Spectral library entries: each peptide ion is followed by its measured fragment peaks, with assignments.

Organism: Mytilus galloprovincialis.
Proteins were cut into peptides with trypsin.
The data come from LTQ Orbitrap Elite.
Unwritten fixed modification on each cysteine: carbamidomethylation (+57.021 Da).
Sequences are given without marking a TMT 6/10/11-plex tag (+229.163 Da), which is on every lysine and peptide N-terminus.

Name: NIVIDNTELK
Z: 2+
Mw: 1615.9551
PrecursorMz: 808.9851
'132.142': 300, '176.160': 337, '185.165': 319, '186.153': 269, '188.160': 548, '216.098': 473 [NT internal]
'230.170': 6176 [cleaved tag], '247.197': 335, '251.247': 9999, '253.242': 8222, '255.249': 520, '257.255': 9481
'261.269': 9823, '273.213': 269, '316.218': 1122 [a1], '344.213': 5756 [b1], '349.305': 475, '376.276': 2688 [y1]
'429.302': 3393 [a2], '457.296': 5039 [b2], '489.360': 1229 [y2], '528.372': 822 [a3], '555.241': 286, '556.365': 5805 [b3]
'618.404': 882 [y3], '641.453': 297 [a4], '669.449': 1891 [b4], '701.442': 246 [y4-H2O], '717.609': 301, '779.313': 501
'784.477': 3650 [b5], '816.468': 393 [y5-NH3], '833.490': 1877 [y5], '877.107': 269, '898.520': 825 [b6], '912.666': 247
'931.496': 407 [y6-NH3], '948.521': 3286 [y6], '949.340': 313, '971.562': 456, '981.557': 403 [b7-H2O], '999.562': 674 [b7]
'1061.603': 2898 [y7], '1084.586': 384, '1100.609': 468 [a8], '1128.615': 906 [b8], '1158.008': 285, '1160.672': 2115 [y8]
'1172.645': 259, '1219.878': 307, '1241.688': 464 [b9], '1273.750': 684 [y9], '1387.790': 516, '1395.779': 319
'1401.103': 330, '1441.812': 399, '1442.803': 874, '1445.819': 530, '1455.913': 326, '1458.817': 1002
'1459.832': 4028, '1461.843': 1561, '1463.833': 663, '1475.334': 323
How sure: high, 99%